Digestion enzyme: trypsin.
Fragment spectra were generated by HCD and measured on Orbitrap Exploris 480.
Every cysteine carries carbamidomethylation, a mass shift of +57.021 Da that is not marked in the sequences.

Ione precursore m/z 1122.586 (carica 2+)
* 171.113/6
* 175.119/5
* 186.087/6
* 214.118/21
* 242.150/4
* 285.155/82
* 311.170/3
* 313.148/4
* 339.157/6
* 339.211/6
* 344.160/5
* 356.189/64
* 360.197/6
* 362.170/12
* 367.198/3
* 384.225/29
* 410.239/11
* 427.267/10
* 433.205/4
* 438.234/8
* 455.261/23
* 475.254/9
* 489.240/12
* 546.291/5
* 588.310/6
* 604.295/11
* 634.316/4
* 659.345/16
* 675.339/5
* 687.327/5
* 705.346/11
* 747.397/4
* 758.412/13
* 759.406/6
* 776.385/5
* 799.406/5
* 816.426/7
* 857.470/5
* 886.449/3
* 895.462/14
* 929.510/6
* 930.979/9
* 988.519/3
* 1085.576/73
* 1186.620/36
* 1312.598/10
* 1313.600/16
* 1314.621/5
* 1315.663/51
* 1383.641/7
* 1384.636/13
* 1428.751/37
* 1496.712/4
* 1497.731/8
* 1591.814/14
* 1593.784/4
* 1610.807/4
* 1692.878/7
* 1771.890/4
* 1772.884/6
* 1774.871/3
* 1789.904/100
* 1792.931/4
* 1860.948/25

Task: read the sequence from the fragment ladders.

Precursor m/z 1122.586, charge 2+, neutral mass 2243.157 Da.

The y series goes from the C-terminus, and its starting value is water plus a proton (19.018):
y1 175.119: +156.101 = R
y3 360.197: +185.078 = a gap that may be A + N, or G + Q (this step gives no order)
y4 489.240: +129.043 = E
y5 588.310: +99.070 = V
y6 659.345: +71.035 = A
y7 758.412: +99.067 = V
y9 988.519: +230.107 = a gap that may be E + T, or M + V (this step gives no order)
y10 1085.576: +97.057 = P
y11 1186.620: +101.044 = T
y12 1315.663: +129.043 = E
y13 1428.751: +113.088 = L/I
y14 1591.814: +163.063 = Y
y15 1692.878: +101.064 = T
From the end of the y ladder to the whole peptide (MH+): 551.29 = unidentified residues

Here is the b series, read from the N-terminus and starting from a proton (1.007):
b2 214.118: +213.111 = a gap that may be G + R, or N + V (this step gives no order)
b3 285.155: +71.037 = A
b4 384.225: +99.070 = V
b5 455.261: +71.036 = A
b? 816.426: +361.165 = unidentified residues
b? 929.510: +113.084 = L/I

Between the cleavages of b 455.261 and y 1692.878, by the precursor mass: 97.03 = P

These singly charged ions give only part of the sequence: [gap 213.111]AVAPTYLETP[gap 230.107]VAVE[gap 185.078]R. Each L may be isoleucine.

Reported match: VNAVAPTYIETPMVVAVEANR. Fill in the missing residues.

213.111 = VN (calculated 213.111)
230.107 = MV (calculated 230.109)
185.078 = AN (calculated 185.080)
Total: 2243.162 Da calculated, 2243.157 Da from the precursor.

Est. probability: 99%
Fragment matches: y16 1789.904 | b3 285.155 | y10 1085.576 | y12 1315.663 | y13 1428.751 | y11 1186.620 | b4 384.225 | y17 1860.948 | b5 455.261 | b2 214.118 | y6 659.345 | y16^2+ 895.462 | y14 1591.814 | y7 758.412 | y4 489.240 | int(PTY) 362.170 | int(PTYIET) 705.346 | int(PTYIE) 604.295 | a5 427.267 | int(PTYI) 475.254 | y17^2+ 930.979 | b5-NH3 438.234 | y15 1692.878 | b8 816.426 | b9 929.510 | y3 360.197 | int(NA) 186.087 | y16-NH3 1772.884 | y5 588.310 | int(AV) 171.113 | int(PTY-H2O) 344.160 | y1 175.119 | b8-NH3 799.406 | int(APTY) 433.205 | int(AVA) 242.150 | y16-H2O 1771.890 | y16-H2O^2+ 886.449 | y9 988.519 | b4-NH3 367.198
Probably co-isolated: AGAISAYLLAGYDTDTSEVAVR (2+), giving b7 634.316 | b8 747.397 | y12 1312.598 | y13 1383.641 | y14 1496.712